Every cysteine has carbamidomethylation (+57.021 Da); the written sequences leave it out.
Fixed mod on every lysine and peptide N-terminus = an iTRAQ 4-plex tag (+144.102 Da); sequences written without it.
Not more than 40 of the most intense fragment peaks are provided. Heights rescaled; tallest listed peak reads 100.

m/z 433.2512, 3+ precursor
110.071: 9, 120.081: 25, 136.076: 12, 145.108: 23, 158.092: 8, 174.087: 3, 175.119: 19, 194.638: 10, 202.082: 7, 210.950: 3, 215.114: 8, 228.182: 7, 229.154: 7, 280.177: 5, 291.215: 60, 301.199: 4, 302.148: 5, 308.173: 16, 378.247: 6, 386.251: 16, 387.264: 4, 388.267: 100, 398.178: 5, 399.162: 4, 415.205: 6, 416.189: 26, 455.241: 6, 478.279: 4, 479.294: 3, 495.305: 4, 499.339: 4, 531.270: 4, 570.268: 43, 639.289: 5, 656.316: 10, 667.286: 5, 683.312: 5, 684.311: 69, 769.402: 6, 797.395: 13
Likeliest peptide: YFDNLIPK (near certain)
Backbone bonds with an ion: 7 of 7
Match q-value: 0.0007
Residues whose order the peaks leave open: none
Peak identities: 291.22 [y1], 388.27 [y2], 194.64 [y2^2+], 308.17 [b1], 455.24 [b2], 570.27 [b3], 684.31 [b4], 797.40 [b5], 667.29 [b4-17], 280.18 [a1], 656.32 [a4], 769.40 [a5], 120.08 [imm(F)], 136.08 [imm(Y)], 145.11 [cleaved tag]

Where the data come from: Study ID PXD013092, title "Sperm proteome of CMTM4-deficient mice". Sample from Mus musculus. The sample: material: sperm; itraq mix: Cmtm4 knockout and wild type. The protein sample was treated with trypsin for digestion. Acquisition instrument: Q Exactive.